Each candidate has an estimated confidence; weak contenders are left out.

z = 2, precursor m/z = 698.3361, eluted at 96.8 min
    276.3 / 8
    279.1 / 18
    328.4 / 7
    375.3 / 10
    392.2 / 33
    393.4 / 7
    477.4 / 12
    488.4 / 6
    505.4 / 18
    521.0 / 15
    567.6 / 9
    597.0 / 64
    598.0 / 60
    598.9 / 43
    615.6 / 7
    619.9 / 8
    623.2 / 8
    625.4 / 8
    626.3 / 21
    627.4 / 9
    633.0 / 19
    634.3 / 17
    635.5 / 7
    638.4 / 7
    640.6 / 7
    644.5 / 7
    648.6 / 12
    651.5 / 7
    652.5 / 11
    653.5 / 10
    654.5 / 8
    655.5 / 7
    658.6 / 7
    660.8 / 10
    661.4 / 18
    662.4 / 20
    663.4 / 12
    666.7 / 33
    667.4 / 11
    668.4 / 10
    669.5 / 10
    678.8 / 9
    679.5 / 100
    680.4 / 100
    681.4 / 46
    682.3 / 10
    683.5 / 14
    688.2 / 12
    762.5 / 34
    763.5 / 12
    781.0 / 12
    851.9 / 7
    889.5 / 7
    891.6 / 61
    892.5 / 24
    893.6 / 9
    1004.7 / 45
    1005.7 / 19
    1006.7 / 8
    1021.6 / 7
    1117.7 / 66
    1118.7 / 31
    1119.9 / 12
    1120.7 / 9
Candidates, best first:
#1 MM[+15.9949]LLENC[+57.0215]LVEK [75%]
#2 M[+15.9949]MLLENC[+57.0215]LVEK [20%]
Positional isomers that this scan does not fully resolve.
Protein: Secreted frizzled-related protein 4 (SFRP4, Q6FHJ7); Residues: 265-275; Protein's organism: Homo sapiens
Peak labels under the best match: 276.3 = y2, 375.3 = y3, 488.4 = y4, 648.6 = y5, 762.5 = y6, 891.6 = y7, 1004.7 = y8, 1117.7 = y9, 633.0 = y10²⁺, 279.1 = b2, 392.2 = b3, 505.4 = b4, 634.3 = b5, 1021.6 = b8, 477.4 = a4, 393.4 = b3 isotope, 635.5 = b5 isotope, 763.5 = y6 isotope, 892.5 = y7 isotope, 1005.7 = y8 isotope, 1118.7 = y9 isotope

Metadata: This sample is of Homo sapiens origin. The sample: material: carotid atherosclerotic plaque tissue; clinical group: carotid atherosclerosis; method: SDS-PAGE in-gel tryptic digest, label-free LC-MS/MS; fraction: gel band 9. The enzyme used for digestion was trypsin. The data were collected using CID fragmentation. Low-resolution MS/MS; allow 0.5 m/z on fragment masses.